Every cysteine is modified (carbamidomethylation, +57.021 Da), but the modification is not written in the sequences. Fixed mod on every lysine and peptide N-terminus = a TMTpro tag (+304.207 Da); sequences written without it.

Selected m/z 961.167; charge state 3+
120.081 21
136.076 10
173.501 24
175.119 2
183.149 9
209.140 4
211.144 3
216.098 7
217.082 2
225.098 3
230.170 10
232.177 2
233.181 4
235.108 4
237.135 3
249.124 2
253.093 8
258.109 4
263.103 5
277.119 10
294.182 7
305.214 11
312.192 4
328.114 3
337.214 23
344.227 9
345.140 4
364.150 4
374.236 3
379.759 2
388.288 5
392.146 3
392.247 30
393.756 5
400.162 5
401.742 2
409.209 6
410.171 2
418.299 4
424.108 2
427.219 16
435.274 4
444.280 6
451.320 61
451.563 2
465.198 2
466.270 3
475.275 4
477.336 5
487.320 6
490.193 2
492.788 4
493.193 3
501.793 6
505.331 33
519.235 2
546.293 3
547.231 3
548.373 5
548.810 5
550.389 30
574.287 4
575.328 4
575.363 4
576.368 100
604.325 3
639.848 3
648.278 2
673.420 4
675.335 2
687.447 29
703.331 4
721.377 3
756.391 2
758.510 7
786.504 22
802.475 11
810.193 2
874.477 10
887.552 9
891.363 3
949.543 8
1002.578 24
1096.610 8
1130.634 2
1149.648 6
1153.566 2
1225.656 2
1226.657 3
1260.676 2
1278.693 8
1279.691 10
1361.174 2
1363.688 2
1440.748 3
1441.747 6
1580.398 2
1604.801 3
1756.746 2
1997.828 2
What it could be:
1. SIAPITDFEYSQEFFDHVK (0.99)
Chemical formula: C122[13C]14H199N25[15N]4O39; Monoisotopic mass: 2880.4831 Da; Explained intensity: 78%; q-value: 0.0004; Taxon: Rattus norvegicus; Measured neutral mass: 2880.479 Da; Residues the ladder does not order: S11-Q12
Fragment assignments:
y_1	451.320
y_2	550.389
y_3	687.447
y_3^2+	344.227
y_4	802.475
y_4^2+	401.742
y_5	949.543
y_5^2+	475.275
y_6	1096.610
y_6^2+	548.810
y_7	1225.656
y_9	1440.748
y_16^2+	1153.566
b_1	392.247
b_2	505.331
b_3	576.368
b_4	673.420
b_5	786.504
b_6	887.552
b_7	1002.578
b_8	1149.648
b_9	1278.693
b_10	1441.747
y_5-H2O^2+	466.270
y_7-H2O^2+	604.325
b_2-H2O	487.320
b_9-H2O	1260.676
a_2	477.336
a_3	548.373
a_5	758.510
int PI-CO	183.149
int HV-CO	209.140
int PI	211.144
int SQ	216.098
int TD	217.082
int DH-CO	225.098
int DF-CO	235.108
int HV	237.135
int FE-CO	249.124
int DH	253.093
int QE	258.109
int DF	263.103
int FE	277.119
int PIT-H2O	294.182
int PIT	312.192
int SQE	345.140
int TDF	364.150
int DFE	392.146
int FDH	400.162
int FFD	410.171
int PITD	427.219
int TDFE	493.193
int FFDH	547.231
int PITDF	574.287
int PITDFE	703.331
imm. F	120.081
imm. Y	136.076
cleaved tag	305.214
y_7 M+1	1226.657
b_9 M+1	1279.691

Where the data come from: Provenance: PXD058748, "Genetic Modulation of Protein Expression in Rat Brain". Sample from Rattus norvegicus. Sample details: material: whole brain. Digestion was done with trypsin. Acquired on Orbitrap Fusion with HCD.